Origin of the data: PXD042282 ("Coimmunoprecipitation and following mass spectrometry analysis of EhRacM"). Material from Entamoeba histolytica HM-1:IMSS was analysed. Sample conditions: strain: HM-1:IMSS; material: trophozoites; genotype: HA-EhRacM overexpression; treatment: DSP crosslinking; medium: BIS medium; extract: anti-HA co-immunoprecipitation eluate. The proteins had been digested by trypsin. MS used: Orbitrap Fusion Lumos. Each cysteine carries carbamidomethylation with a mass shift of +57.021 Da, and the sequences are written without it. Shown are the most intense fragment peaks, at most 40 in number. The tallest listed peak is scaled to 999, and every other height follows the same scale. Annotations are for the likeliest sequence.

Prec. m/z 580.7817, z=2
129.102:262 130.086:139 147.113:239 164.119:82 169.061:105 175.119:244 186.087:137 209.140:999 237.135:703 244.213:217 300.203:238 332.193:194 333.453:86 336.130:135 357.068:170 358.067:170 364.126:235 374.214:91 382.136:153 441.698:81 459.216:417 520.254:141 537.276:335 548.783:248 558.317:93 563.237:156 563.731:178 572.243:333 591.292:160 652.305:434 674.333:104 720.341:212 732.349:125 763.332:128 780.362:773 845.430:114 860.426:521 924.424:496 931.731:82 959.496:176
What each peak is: a2 at 209.140; b2 at 237.135; y9-CH4SO at 860.426; y9 at 924.424; y1-H2O at 129.102; p-CH4SO^2+ at 548.783; y1 at 147.113; y3 at 332.193; y10-CH4SO at 959.496; y6 at 591.292; y5 at 520.254; y1-NH3 at 130.086; y7-CH4SO at 674.333
Top candidate: HVSVM[Oxidation]AGMGQK, 0.99
Mods: oxidation on M5
Calculated mass: 1159.5478 Da
Precursor mass error: +0.9 ppm
Bonds covered: 5 of 10
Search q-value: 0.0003
Measured neutral mass: 1159.549 Da
Order not shown by the fragments: H1-V2, S3-M5, G7-M8, G9-Q10